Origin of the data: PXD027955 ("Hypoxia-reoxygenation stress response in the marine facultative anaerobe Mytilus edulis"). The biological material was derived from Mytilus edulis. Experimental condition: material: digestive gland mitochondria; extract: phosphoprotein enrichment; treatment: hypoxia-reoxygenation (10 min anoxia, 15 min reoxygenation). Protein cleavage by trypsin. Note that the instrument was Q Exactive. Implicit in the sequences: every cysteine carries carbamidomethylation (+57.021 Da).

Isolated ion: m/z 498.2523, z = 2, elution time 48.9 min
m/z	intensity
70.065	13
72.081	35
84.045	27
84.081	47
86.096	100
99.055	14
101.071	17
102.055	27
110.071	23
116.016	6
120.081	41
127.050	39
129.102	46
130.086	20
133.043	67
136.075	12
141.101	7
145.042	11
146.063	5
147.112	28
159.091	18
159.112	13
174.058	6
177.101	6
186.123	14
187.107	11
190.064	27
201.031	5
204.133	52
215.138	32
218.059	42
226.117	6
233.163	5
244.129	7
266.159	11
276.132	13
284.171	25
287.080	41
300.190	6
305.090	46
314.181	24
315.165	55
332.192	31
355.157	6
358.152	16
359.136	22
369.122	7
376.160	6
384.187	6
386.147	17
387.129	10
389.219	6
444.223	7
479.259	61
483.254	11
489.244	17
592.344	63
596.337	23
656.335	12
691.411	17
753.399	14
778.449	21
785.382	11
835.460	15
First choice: CGSVLFQGK (confident, 99%)
PTMs: only the fixed ones | Molecular formula: C43H70N12O13S | Theoretical neutral mass: 994.4906 Da | Error: -0.6 ppm | Share of listed intensity explained: 70% | Cleavages seen: 8 of 8 | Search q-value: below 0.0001 | Residues the ladder does not order: none
Fragment ions: 72.081 imm V; 84.045 imm Q-NH3; 84.081 imm K-NH3; 86.096 imm L/I; 101.071 imm Q; 120.081 imm F; 129.102 y1-H2O; 130.086 y1-NH3; 133.043 a1; 147.112 y1; 186.123 y2-H2O; 187.107 y2-NH3; 190.064 a2; 204.133 y2; 218.059 b2; 226.117 int(GSV-H2O); 244.129 int(GSV); 276.132 int(FQ); 287.080 b3-H2O; 300.190 int(SVL); 305.090 b3; 314.181 y3-H2O; 315.165 y3-NH3; 332.192 y3; 386.147 b4-H2O; 389.219 int(LFQ); 479.259 y4; 489.244 parent-H2O 2+; 592.344 y5; 691.411 y6; 778.449 y7; 835.460 y8